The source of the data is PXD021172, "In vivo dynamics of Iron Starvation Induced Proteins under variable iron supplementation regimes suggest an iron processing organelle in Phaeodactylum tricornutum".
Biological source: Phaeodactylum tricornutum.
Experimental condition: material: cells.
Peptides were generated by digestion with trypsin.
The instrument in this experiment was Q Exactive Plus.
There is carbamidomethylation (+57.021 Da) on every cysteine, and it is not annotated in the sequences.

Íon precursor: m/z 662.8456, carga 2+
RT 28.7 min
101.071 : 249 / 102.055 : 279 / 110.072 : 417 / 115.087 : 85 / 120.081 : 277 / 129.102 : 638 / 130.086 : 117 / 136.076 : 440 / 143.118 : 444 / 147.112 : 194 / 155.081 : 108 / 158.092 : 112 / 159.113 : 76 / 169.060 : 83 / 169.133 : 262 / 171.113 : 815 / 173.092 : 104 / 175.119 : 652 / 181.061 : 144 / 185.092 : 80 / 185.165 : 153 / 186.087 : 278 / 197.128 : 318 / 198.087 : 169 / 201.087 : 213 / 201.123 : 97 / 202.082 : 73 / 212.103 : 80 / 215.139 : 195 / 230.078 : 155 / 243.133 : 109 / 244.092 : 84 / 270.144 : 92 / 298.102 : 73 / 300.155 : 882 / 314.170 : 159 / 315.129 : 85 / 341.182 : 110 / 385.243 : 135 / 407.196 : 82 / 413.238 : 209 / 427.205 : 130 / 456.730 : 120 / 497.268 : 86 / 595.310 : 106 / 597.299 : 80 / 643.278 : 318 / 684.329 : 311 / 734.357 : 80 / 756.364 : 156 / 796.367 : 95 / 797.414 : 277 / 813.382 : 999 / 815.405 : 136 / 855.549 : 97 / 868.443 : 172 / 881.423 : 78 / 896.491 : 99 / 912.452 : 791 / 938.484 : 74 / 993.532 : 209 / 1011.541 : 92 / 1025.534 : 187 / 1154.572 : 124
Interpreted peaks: 102.055 (imm(E)), 110.072 (imm(H)), 143.118 (a2), 158.092 (y1-NH3), 171.113 (b2), 173.092 (internal AE-CO), 175.119 (y1), 201.087 (internal AE), 201.123 (internal LS), 215.139 (internal EI-CO), 243.133 (internal EI), 300.155 (b3), 314.170 (internal AEI), 385.243 (a4), 407.196 (y7++), 413.238 (b4), 427.205 (y3), 456.730 (y8++), 643.278 (y5), 756.364 (y6), 813.382 (y7), 912.452 (y8), 1025.534 (y9), 1154.572 (y10)
Proposed peptide: VAEIVGLSEHDR, 0.99
PTMs: none; Formula: C56H93N17O20; Monoisotopic mass: 1323.6783 Da; Mass error: -1.2 ppm; Backbone bonds with an ion: 8 of 11; Protein: UDP-glucose 4-epimerase (PTTT1_LOCUS38703, A0A8J9SAY7); Organism: Phaeodactylum tricornutum; Stretches of unproven order: V1-A2, S8-E9, H10-D11